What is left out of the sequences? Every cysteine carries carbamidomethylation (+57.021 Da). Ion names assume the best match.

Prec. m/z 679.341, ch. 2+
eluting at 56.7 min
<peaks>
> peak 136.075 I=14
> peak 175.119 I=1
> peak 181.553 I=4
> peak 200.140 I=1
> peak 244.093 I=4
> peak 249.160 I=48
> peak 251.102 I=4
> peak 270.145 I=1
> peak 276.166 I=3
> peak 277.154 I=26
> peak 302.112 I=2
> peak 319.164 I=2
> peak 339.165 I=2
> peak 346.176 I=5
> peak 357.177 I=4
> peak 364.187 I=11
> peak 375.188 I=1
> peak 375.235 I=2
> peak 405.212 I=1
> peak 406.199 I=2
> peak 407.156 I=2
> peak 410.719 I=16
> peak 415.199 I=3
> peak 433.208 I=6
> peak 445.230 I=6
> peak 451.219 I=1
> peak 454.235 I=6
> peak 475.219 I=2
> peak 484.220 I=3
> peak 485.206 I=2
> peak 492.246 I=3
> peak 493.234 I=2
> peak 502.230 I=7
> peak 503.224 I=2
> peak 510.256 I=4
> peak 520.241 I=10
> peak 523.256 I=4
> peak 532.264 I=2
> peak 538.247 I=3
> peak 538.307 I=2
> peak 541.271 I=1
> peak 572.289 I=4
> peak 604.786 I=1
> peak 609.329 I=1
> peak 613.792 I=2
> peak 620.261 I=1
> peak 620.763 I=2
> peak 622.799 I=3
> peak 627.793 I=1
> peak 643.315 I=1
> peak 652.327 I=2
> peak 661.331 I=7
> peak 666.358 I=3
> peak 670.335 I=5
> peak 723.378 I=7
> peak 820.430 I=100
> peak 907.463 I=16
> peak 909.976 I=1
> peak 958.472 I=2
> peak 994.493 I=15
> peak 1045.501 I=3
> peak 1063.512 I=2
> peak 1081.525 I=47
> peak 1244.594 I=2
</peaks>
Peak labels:
- y1, 175.119
- y2, 276.166
- y3, 375.235
- y5, 609.329
- y6, 666.358
- y7, 723.378
- y8, 820.430
- y8++, 410.719
- y9, 907.463
- y9++, 454.235
- y10, 994.493
- y11, 1081.525
- y11++, 541.271
- y12, 1244.594
- y12++, 622.799
- b2, 277.154
- b3, 364.187
- b4, 451.219
- b5, 538.247
- y9-H2O++, 445.230
- y11-H2O, 1063.512
- y11-H2O++, 532.264
- y12-H2O++, 613.792
- b3-H2O, 346.176
- b4-H2O, 433.208
- b5-H2O, 520.241
- a2, 249.160
- a5, 510.256
- p-H2O++, 670.335
- internal YS, 251.102
- immonium Y, 136.075
Top hit: LYSSSPGGAYVTR
Match confidence: 99%
PTMs: none; Chemical formula: C60H92N16O20; Monoisotopic mass: 1356.6674 Da; Intensity explained: 82%; Backbone bonds with an ion: 11 of 12; Observed mass: 1356.667 Da; Order taken from the database: A9-Y10

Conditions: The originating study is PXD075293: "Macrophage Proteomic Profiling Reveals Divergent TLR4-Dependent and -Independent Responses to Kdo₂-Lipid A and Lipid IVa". The specimen is from Mus musculus. Sample conditions: strain: immortalized bone-marrow-derived macrophages (iBMDM); material: cells; genotype: wild type; treatment: Pam3CSK4 priming then transfected Kdo2-lipid A (double stimulation); time: 6 h priming then 24 h transfection. Proteins were cut into peptides with trypsin. MS2 spectra: HCD, acquired on LTQ Orbitrap Elite.